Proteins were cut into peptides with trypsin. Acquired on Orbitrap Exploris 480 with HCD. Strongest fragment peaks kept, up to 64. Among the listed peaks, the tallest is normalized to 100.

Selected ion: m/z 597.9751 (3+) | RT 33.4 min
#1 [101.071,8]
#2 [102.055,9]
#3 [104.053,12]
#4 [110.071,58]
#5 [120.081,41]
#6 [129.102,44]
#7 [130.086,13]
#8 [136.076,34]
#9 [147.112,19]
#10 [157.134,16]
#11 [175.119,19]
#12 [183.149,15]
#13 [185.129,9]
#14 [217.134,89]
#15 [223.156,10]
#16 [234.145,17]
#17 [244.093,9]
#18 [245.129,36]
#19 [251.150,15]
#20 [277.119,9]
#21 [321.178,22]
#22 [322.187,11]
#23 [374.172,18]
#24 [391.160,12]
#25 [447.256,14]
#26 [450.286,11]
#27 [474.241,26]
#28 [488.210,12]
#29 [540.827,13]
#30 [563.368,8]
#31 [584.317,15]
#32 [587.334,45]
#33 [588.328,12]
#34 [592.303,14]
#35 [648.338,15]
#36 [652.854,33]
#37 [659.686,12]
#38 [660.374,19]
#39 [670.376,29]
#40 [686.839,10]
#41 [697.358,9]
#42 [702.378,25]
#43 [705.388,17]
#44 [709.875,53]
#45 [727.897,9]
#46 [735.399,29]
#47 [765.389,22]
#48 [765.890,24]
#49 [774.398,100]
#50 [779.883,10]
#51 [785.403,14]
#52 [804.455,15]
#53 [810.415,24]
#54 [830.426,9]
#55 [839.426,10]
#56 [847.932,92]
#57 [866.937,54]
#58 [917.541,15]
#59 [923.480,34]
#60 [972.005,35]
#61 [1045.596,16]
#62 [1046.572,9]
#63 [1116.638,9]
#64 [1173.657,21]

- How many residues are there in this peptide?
  16 amino acid residues.

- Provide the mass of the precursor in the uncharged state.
  The neutral mass is 1790.903 Da, from (m/z − 1.00728) × 3.

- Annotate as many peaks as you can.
  Imm-Q 101.071, Imm-E 102.055, Imm-M 104.053, Imm-F 120.081, y1-H2O+ 129.102, y1-NH3+ 130.086, y1+ 147.112, a2+ 217.134, y2+ 234.145, internal EN 244.093, b2+ 245.129, internal FE 277.119, y3+ 321.178, b3+ 374.172, internal FEN 391.160, b4+ 488.210, y11++ 587.334, precursor-NH3+++ 592.303, y12++ 652.854, b12++ 686.839, y6+ 705.388, y13++ 709.875, y14-H2O++ 765.389, y14-NH3++ 765.890, y14++ 774.398, b14++ 779.883, y7+ 804.455, y15-NH3++ 839.426, y15++ 847.932, y8+ 917.541, y9+ 1045.596, y10+ 1116.638, y11+ 1173.657

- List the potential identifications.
  PFENMGAQLVREVSSK (high)